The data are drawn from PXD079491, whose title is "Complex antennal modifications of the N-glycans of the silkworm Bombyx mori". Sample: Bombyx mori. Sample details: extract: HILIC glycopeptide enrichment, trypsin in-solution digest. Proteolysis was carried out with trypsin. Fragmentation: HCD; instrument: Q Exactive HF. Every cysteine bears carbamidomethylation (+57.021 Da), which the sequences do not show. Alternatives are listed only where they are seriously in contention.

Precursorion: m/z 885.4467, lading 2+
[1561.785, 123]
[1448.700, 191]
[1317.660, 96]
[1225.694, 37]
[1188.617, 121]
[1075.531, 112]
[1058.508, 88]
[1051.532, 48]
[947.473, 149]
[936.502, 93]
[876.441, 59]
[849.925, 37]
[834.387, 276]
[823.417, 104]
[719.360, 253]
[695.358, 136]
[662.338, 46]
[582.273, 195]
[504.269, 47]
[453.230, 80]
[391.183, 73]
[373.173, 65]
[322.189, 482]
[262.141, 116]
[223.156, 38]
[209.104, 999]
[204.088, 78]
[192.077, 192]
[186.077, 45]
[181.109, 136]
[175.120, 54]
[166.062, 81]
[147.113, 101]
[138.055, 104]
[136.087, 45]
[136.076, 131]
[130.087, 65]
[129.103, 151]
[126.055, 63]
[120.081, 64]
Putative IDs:
  AHIMEIQLN[+0.9840]GGTIEDK: confident, 99%
Calculated mass: 1768.8666 Da
Precursor error: +6.9 ppm
Intensity explained: 83%
Bond coverage: 14 of 15
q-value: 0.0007
Source protein: Ribosomal protein L3 (RpL3, Q5UAT8)
Protein positions: 178-193
Organism: Bombyx mori
Neutral mass: 1768.879 Da
Assignments: 209.104 [b2]; 322.189 [b3]; 834.387 [y8]; 719.360 [y7]; 582.273 [b5]; 1448.700 [y13]; 129.103 [y1-H2O]; 947.473 [y9]; 181.109 [a2]; 695.358 [b6]; 1561.785 [y14]; 1188.617 [y11]; 262.141 [y2]; 1075.531 [y10]; 823.417 [b7]; 147.113 [y1]; 1317.660 [y12]; 936.502 [b8]; 1058.508 [y10-NH3]; 453.230 [b4]; 391.183 [y3]; 373.173 [y3-H2O]; 130.087 [y1-NH3]; 876.441 [parent-H2O^2]; 1051.532 [b9]; 504.269 [y4]; 662.338 [y6]; 849.925 [y15^2]